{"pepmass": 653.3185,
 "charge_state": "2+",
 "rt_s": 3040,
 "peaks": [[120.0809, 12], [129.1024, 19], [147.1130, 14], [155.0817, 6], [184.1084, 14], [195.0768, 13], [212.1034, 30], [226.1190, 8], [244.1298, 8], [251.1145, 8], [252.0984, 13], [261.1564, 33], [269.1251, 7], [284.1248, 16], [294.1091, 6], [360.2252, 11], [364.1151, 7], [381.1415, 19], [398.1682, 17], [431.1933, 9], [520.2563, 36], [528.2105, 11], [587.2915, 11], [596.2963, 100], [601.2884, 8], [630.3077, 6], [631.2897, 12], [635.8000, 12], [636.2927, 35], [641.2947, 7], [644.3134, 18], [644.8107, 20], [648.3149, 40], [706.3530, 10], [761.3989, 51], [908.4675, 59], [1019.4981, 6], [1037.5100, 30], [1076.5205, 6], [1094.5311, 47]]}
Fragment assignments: y(10)++ (596.2963); y(7)+ (908.4675); y(6)+ (761.3989); y(9)+ (1094.5311); y(5)+ (648.3149); y(4)+ (520.2563); y(2)+ (261.1564); y(8)+ (1037.5100); b(2)+ (212.1034); prec-NH3++ (644.8107); y(1)-H2O+ (129.1024); b(4)-NH3+ (381.1415); prec-H2O++ (644.3134); b(4)+ (398.1682); int. PGE (284.1248); a(2)+ (184.1084); y(1)+ (147.1130); b(3)-NH3+ (252.0984); b(2)-NH3+ (195.0768); immonium F (120.0809); y(5)-NH3+ (631.2897); b(5)-NH3+ (528.2105); y(3)+ (360.2252); y(10)-H2O++ (587.2915); int. PGEF (431.1933); y(2)-NH3+ (244.1298); b(3)-H2O+ (251.1145); b(6)-NH3+ (641.2947); b(3)+ (269.1251); int. PG (155.0817); y(9)-H2O+ (1076.5205); y(8)-H2O+ (1019.4981)
Candidate: NPGEFLQC(cam)VNK
Posterior probability: 99%
Mods: carbamidomethylation on C8
Formula: C56H88N16O18S
Calculated mass: 1304.6183 Da
Mass error: +3.2 ppm
Bond coverage: 10 of 10
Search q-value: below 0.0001
Source protein: Carnitine O-palmitoyltransferase 2, mitochondrial (Cpt2, G3GTN3)
Position in protein: 633-643

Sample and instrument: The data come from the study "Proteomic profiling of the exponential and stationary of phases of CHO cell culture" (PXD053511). The origin of the sample is Cricetulus griseus. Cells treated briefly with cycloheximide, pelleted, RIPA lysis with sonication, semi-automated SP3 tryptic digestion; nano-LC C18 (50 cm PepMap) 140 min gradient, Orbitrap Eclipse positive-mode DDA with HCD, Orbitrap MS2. Experimental condition: strain: CHO-K1GS (non-antibody producing); material: cell pellet; medium: CD FortiCHO with 4 mM L-glutamine; treatment: cycloheximide before harvest; dose: 100 µg/ml for 5 min; time: 96 h (exponential phase). Digestion was done with trypsin. Run on Orbitrap Eclipse, fragmented with HCD.